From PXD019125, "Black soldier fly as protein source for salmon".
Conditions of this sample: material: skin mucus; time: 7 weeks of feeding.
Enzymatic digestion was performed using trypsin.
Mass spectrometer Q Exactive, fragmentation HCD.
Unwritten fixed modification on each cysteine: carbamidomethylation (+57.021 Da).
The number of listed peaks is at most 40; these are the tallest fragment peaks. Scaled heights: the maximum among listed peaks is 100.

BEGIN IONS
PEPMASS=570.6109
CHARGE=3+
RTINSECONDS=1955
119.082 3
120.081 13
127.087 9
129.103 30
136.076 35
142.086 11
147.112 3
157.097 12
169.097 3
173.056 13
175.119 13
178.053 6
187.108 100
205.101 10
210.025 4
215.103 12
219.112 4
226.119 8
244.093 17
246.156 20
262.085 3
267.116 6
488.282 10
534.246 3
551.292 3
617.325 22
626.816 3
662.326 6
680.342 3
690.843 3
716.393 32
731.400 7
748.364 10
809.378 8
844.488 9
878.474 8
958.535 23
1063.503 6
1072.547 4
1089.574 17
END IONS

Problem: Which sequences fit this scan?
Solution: DVDGAYMNKVELEAR
Conf.: 99%

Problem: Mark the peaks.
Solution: Y immonium = 136.076; int. DG = 173.056; y1 = 175.119; a2 = 187.108; b2 = 215.103; int. DGA = 244.093; y2 = 246.156; y4 = 488.282; y5 = 617.325; y10(2+) = 626.816; y12(2+) = 690.843; y6 = 716.393; y13(2+) = 748.364; y7 = 844.488; y8 = 958.535; y9-NH3 = 1072.547; y9 = 1089.574

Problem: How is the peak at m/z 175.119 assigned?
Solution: The peak at m/z 175.119 is assigned to y1, which represents the last residue (R), charge 1+.

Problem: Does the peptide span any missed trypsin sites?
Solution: Uncut after K9; total 1.

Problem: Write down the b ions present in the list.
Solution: b2.